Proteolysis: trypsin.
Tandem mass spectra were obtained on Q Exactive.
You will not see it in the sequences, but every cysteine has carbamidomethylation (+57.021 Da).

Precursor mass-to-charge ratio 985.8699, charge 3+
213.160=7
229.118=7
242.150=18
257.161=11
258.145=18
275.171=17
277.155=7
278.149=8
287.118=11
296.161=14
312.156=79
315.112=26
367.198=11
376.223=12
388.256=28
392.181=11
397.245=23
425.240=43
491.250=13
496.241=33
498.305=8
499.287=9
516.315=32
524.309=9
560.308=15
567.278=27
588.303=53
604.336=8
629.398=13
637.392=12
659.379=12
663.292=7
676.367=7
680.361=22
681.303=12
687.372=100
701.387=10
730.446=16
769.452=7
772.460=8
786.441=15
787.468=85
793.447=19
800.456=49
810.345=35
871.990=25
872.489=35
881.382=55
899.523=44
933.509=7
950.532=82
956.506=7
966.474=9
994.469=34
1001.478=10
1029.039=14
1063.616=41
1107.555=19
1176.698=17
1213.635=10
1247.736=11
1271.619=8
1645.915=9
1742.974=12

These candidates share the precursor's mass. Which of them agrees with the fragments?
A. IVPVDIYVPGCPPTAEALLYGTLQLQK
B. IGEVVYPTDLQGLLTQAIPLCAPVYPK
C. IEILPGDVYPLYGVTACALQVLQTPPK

Candidate A. The b and y ions that match come to 20 for A, 0 for B and 0 for C.

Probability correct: 0.99
Fragment assignments: 213.160 b2, 229.118 internal-DI, 242.150 internal-LQ, 257.161 y2-H2O, 258.145 y2-NH3, 275.171 y2, 277.155 internal-IY, 278.149 internal-PPT-H2O, 296.161 internal-PPT, 312.156 internal-PVD, 315.112 internal-PGC, 367.198 internal-PPTA, 376.223 internal-IYV, 388.256 y3, 392.181 internal-DIY, 425.240 internal-PVDI, 491.250 internal-VDIY, 496.241 internal-PPTAE, 498.305 y4-H2O, 499.287 y4-NH3, 516.315 y4, 524.309 b5, 567.278 internal-PPTAEA, 588.303 internal-PVDIY, 629.398 y5, 637.392 b6, 687.372 internal-PVDIYV, 730.446 y6, 769.452 y7-H2O, 772.460 a7, 787.468 y7, 800.456 b7, 871.990 y16++, 872.489 y16++ iso1, 899.523 b8, 933.509 y8-NH3, 950.532 y8, 1029.039 y19++, 1063.616 y9, 1176.698 y10, 1213.635 b11, 1247.736 y11, 1645.915 y15, 1742.974 y16